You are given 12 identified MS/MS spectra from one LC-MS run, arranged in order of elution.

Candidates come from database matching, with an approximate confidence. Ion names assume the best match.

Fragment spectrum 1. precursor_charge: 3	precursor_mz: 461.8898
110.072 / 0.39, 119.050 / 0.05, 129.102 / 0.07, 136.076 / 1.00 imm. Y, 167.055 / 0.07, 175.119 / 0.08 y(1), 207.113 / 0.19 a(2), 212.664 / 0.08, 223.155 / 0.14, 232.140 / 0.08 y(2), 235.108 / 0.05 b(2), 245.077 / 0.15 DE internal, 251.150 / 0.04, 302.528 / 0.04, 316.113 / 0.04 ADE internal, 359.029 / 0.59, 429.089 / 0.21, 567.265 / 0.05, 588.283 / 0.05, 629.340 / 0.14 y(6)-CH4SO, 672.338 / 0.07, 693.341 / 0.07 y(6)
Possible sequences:
- YADELVAM(ox)KDGR (high, 90%)
Molecular formula: C58H94N16O21S | Share of listed intensity explained: 49% | Precursor neutral mass: 1382.648 Da

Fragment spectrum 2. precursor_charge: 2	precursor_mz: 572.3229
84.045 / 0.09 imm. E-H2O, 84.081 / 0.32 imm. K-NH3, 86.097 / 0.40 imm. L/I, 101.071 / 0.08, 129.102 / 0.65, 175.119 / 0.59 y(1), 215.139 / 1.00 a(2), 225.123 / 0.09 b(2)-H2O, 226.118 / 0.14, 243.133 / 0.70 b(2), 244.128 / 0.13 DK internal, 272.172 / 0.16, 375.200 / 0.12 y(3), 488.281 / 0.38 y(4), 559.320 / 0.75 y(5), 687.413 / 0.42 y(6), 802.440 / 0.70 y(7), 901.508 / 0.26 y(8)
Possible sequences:
- ELVDKAIAER (very high, 99%)
Molecular formula: C49H86N14O17 | Share of listed intensity explained: 85% | Precursor neutral mass: 1142.631 Da

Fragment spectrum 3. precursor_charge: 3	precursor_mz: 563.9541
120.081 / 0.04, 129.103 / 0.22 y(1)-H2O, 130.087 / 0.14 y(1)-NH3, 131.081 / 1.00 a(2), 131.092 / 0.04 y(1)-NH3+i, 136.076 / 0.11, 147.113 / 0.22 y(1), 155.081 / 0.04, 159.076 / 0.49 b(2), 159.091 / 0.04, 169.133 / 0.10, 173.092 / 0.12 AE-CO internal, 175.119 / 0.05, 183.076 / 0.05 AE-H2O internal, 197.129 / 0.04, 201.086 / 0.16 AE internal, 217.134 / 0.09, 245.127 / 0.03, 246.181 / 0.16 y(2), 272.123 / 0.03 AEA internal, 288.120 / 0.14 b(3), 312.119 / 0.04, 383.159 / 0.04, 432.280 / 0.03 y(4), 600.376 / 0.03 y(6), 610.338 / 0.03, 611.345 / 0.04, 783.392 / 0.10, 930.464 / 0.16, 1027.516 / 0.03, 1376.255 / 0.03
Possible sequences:
- SAEAEAIDRM(ox)PASVVK (high, 90%)
Molecular formula: C70H120N20O26S | Share of listed intensity explained: 74% | Precursor neutral mass: 1688.840 Da

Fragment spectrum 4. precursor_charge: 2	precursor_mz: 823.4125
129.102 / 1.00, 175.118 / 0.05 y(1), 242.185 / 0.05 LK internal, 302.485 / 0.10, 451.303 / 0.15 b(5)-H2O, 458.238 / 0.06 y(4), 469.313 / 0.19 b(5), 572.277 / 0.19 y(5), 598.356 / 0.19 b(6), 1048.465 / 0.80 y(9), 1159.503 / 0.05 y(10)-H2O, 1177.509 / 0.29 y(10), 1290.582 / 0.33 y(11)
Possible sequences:
- GGLKLEPYTDNPEGR (high, 90%)
Molecular formula: C71H112N20O25 | Share of listed intensity explained: 68% | Precursor neutral mass: 1644.810 Da

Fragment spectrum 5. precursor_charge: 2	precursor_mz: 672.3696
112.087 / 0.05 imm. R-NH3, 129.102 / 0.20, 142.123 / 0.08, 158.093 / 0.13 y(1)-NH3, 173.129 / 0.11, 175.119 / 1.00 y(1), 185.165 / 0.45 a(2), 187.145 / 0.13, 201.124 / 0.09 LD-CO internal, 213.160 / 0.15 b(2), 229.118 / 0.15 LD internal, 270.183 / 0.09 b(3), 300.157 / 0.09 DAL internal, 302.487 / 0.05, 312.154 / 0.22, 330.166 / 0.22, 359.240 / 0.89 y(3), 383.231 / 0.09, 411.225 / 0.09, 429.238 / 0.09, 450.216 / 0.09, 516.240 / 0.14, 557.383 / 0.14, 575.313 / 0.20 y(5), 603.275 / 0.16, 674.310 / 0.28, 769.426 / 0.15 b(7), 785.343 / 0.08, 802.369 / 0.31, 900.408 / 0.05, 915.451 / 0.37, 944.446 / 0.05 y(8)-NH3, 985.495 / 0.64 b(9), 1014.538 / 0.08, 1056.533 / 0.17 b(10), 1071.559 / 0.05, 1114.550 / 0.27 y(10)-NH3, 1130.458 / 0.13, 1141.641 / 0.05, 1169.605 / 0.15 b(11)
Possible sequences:
- LVGLDRDTDALR (very high, 99%)
Molecular formula: C56H98N18O20 | Share of listed intensity explained: 59% | Precursor neutral mass: 1342.725 Da

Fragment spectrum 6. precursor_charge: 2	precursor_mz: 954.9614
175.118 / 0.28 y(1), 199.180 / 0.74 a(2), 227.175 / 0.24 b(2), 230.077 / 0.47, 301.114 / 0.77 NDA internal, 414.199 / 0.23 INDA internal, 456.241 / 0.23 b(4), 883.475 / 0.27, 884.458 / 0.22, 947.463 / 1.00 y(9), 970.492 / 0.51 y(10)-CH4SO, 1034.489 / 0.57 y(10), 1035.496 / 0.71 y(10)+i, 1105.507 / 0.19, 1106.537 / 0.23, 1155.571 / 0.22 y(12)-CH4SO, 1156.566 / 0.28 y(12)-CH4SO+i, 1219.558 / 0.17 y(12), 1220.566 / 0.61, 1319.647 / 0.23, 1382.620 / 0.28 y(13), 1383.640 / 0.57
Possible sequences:
- IINDAYNASPDSM(ox)AAALR (high, 90%)
Molecular formula: C80H129N23O29S | Share of listed intensity explained: 69% | Precursor neutral mass: 1907.908 Da

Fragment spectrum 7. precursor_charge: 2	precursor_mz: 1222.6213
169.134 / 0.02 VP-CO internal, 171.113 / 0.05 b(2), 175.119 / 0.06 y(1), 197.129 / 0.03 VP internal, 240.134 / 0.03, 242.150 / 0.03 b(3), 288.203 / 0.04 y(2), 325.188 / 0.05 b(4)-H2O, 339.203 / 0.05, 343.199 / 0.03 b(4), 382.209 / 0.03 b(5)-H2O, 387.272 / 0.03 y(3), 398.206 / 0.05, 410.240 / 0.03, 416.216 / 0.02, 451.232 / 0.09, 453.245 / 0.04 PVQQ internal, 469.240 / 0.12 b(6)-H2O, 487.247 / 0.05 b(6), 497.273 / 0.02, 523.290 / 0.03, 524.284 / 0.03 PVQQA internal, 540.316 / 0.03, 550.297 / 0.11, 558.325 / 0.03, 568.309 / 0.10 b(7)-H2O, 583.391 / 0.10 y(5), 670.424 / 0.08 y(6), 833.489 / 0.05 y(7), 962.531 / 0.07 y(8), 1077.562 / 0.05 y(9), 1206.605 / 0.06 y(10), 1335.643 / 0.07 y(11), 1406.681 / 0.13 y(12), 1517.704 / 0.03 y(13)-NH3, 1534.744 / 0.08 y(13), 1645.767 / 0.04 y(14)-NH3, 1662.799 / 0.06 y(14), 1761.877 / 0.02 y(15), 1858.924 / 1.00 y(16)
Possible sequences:
- AVATGSVPVQQAEEDEYSPVVIR (very high, 99%)
Molecular formula: C106H170N28O38 | Share of listed intensity explained: 84% | Precursor neutral mass: 2443.228 Da

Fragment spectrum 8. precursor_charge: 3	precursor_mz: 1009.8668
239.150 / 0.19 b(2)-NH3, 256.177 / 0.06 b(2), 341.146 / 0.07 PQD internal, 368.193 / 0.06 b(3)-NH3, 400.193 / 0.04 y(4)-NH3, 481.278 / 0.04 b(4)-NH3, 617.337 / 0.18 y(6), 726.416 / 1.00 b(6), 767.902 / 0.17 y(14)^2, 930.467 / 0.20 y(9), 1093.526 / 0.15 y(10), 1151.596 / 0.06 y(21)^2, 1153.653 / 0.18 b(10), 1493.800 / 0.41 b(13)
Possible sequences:
- VRELLDQVSLPQDLATRYPSELSGGQR (high, 90%)
Molecular formula: C130H215N39O44 | Share of listed intensity explained: 100% | Precursor neutral mass: 3026.579 Da

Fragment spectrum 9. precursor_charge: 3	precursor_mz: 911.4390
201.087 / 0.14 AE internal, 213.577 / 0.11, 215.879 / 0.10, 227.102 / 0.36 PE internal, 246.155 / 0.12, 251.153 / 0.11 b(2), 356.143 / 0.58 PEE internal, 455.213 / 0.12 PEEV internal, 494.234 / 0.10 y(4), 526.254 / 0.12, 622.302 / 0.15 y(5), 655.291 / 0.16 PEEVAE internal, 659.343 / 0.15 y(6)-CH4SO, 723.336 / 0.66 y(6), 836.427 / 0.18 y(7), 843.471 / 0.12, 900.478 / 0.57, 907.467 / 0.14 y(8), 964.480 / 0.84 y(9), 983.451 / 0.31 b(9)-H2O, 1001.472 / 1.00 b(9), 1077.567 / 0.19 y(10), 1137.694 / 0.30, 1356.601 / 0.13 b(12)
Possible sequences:
- HIATYDQATPEEVAEIGALTQTAM(ox)R (high, 90%)
Molecular formula: C116H186N32O42S | Share of listed intensity explained: 79% | Precursor neutral mass: 2731.295 Da

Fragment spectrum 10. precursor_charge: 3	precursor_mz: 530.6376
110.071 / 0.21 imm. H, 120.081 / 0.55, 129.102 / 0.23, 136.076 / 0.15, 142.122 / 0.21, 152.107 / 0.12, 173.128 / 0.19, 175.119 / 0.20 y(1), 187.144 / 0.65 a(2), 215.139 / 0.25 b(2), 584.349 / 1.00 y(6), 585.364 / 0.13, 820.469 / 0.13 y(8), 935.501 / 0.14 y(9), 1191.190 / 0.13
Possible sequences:
- LTIDVLDHVPGLAAR (high, 90%)
Molecular formula: C71H120N20O21 | Share of listed intensity explained: 60% | Precursor neutral mass: 1588.891 Da

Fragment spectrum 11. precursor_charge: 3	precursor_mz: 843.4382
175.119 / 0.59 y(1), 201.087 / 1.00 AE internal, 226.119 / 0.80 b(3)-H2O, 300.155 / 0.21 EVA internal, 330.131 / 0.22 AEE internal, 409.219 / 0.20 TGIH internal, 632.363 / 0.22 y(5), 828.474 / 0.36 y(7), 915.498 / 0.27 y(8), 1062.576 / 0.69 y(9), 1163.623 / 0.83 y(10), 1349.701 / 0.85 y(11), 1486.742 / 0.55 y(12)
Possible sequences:
- ATAEEVAVTGIHWTFSPVLC(cam)IAR (high, 90%)
Molecular formula: C114H178N30O33S | Share of listed intensity explained: 100% | Precursor neutral mass: 2527.293 Da

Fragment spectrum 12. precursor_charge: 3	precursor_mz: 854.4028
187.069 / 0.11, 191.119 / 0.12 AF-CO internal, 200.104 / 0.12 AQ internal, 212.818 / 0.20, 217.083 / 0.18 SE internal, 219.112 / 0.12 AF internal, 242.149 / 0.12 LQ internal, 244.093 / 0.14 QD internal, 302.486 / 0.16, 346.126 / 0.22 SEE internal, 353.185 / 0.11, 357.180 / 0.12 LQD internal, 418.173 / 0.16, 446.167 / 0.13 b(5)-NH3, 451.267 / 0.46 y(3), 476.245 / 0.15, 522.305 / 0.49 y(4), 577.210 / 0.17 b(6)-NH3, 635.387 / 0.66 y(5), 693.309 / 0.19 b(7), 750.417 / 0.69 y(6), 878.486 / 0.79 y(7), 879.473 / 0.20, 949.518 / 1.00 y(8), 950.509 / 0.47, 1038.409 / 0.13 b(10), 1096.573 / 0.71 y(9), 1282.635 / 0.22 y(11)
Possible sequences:
- YGGNAMVSEELQDAFAQDIAYLR (high, 90%)
Molecular formula: C112H169N29O38S | Share of listed intensity explained: 81% | Precursor neutral mass: 2560.187 Da

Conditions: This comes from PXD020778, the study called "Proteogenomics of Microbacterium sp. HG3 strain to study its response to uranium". Sample species: Microbacterium sp. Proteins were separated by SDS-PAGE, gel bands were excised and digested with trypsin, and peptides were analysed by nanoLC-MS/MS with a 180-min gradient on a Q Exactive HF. Recorded for this sample: strain: HG3. Proteins were cut into peptides with trypsin. Spectra from Q Exactive HF.